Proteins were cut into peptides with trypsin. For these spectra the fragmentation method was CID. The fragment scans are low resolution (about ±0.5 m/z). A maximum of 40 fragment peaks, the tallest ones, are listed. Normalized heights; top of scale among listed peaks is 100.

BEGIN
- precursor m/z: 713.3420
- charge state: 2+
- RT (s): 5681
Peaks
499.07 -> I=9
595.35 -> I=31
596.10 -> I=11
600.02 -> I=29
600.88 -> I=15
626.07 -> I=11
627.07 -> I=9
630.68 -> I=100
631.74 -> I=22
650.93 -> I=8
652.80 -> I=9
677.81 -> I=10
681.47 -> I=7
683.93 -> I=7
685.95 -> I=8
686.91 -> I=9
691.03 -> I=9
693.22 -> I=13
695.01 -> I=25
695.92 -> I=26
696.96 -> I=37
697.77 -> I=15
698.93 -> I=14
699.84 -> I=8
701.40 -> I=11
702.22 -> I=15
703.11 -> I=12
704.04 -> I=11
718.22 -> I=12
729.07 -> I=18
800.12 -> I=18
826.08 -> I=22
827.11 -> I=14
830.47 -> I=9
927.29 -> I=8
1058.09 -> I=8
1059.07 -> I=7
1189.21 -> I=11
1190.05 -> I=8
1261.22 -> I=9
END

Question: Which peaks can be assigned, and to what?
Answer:
y4	499.07
y5	600.02
y6	729.07
y7	800.12
b6	626.07
b7	696.96
b8	826.08
b9	927.29
b10	1058.09
b11	1189.21
y5 iso1	600.88
b7 iso1	697.77
b8 iso1	827.11
b11 iso1	1190.05

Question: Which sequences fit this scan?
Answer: VGINEIAETMMAF (confidence 99%)